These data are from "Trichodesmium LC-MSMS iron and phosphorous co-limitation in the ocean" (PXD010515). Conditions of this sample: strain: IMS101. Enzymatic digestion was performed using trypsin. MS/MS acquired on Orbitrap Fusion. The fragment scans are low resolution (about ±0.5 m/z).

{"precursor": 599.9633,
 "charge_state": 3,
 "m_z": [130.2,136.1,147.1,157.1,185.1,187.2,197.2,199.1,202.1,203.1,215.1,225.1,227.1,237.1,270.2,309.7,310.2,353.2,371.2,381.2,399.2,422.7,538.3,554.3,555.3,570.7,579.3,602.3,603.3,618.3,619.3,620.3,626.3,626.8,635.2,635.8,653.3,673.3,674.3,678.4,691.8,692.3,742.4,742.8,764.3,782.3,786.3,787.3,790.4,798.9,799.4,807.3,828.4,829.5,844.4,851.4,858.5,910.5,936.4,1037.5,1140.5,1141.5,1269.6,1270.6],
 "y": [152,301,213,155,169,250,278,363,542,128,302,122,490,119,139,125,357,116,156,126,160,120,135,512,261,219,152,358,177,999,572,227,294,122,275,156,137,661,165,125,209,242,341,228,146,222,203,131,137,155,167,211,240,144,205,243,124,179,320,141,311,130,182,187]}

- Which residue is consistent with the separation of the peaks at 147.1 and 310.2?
  The difference is 163.1, which corresponds to tyrosine (Y), residue mass 163.1.

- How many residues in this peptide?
  A total of 15 residues.

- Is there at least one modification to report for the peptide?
  The answer is no.

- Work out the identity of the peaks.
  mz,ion
147.1,y1
310.2,y2
538.3,y4
653.3,y5
782.3,y6
910.5,y7
1140.5,y9
570.7,y9^2+
1269.6,y10
692.3,y11^2+
742.4,y12^2+
799.4,y13^2+
202.1,b2
764.3,y6-H2O
185.1,b2-NH3
399.2,b4-NH3
371.2,b7-H2O^2+
635.2,y10^2+ or y5-H2O
136.1,imm. Y
1141.5,y9 isotope

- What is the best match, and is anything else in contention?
  SNLTIETEKEDEVYK - 0.99